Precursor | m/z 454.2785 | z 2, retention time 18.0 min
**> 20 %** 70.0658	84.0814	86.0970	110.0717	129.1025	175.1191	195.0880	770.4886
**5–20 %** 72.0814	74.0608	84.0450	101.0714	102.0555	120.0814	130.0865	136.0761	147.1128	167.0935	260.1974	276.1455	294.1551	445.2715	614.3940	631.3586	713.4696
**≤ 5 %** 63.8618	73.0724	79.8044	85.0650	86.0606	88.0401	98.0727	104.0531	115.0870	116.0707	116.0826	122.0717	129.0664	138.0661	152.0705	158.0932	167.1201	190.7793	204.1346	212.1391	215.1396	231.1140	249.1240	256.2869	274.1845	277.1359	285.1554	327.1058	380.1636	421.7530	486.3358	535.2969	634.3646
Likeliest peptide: HGVQLVVR, 0.99
Formula: C40H70N14O10; Monoisotopic mass: 906.5399 Da; Precursor mass error: +2.8 ppm; Intensity explained: 59%; Bond coverage: 7 of 7; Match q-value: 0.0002; Protein match: Aspartokinase (ANACAC_03244, B0MH07); Location: 221-228; Species: Anaerostipes caccae; Measured neutral mass: 906.542 Da; Order not fixed by the main ion series: none
Annotation: 110.0717 immonium H, 86.0970 immonium L/I, 770.4886 y7+, 175.1191 y1+, 195.0880 b2+, 72.0814 immonium V, 713.4696 y6+, 614.3940 y5+, 276.1455 b3-H2O+, 84.0450 immonium Q-NH3, 101.0714 immonium Q, 445.2715 precursor-H2O++, 294.1551 b3+, 167.0935 a2+, 285.1554 internal GVQ, 634.3646 b6+, 535.2969 b5+, 274.1845 y2+, 486.3358 y4+, 158.0932 y1-NH3+

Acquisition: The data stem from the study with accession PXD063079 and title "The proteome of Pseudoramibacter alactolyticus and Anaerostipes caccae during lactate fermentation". Organisms in this study: Anaerostipes caccae and Pseudoramibacter alactolyticus. Proteomics of the chain-elongating bacteria Pseudoramibacter alactolyticus and Anaerostipes caccae grown on lactate with added acetate. For P. alactolyticus, the effect of leaving out acetate on the soluble proteome was also tested by comparing cultures grown on lactate with and without acetate. Sample conditions: material: cells; time: mid-exponential phase. Digestion was done with trypsin. For these measurements the instrument was Q Exactive and fragmentation was done by HCD.